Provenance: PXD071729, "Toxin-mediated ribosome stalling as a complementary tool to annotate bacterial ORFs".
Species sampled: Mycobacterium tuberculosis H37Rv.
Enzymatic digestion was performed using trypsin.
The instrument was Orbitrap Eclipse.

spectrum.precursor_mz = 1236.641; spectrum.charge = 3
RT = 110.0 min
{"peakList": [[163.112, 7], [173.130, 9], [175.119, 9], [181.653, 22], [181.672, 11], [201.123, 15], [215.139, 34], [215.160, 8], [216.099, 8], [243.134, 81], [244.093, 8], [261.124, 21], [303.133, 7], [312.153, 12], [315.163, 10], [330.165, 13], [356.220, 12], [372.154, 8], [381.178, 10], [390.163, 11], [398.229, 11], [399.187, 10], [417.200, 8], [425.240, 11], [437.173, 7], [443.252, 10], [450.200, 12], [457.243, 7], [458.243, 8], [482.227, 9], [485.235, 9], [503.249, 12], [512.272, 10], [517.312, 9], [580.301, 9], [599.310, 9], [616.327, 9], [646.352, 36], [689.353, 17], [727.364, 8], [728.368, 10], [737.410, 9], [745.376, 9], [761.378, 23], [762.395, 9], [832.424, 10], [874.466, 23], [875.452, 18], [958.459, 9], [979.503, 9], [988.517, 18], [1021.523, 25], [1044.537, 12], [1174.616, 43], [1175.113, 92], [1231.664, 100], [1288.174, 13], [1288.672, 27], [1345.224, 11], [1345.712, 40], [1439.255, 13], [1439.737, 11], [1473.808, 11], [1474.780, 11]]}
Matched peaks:
m/z 175.119: y1 +R
m/z 517.312: y4 +QLT
m/z 646.352: y5 +E
m/z 761.378: y6 +D
m/z 874.466: y7 +L
m/z 1021.523: y8 +F
m/z 1231.664: y10 +PL
m/z 616.327: y10^2
m/z 1345.712: y11 +N
m/z 1473.808: y12 +K
m/z 737.410: y12^2
m/z 1044.537: y18^2
m/z 1174.616: y20^2 +PY
m/z 1288.174: y22^2 +NL
m/z 243.134: b2 +IE
m/z 356.220: b3 +L
m/z 443.252: b4 +S
m/z 745.376: b7 +SSQ
m/z 315.163: y5-NH3^2
m/z 979.503: y17-NH3^2
m/z 425.240: b4-H2O
m/z 512.272: b5-H2O
m/z 599.310: b6-H2O
m/z 727.364: b7-H2O
m/z 1439.737: b14-H2O
m/z 215.139: a2
m/z 173.130: internal LS-CO
m/z 201.123: internal LS
m/z 216.099: internal SQ
m/z 261.124: internal PY
m/z 312.153: internal ELS-H2O
m/z 330.165: internal ELS
m/z 390.163: internal SSSQ
m/z 417.200: internal ELSS
m/z 689.353: internal PYITVD
m/z 1175.113: y20^2 M+1
m/z 1288.672: y22^2 M+1
Possible sequences: {"IELSSSQSTSINLPYITVDADKNPLFLDEQLTR": 0.99}
PTMs: none
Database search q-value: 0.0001
From protein: Chaperone protein DnaK (dnaK, P9WMJ9)
Organism: Mycobacterium tuberculosis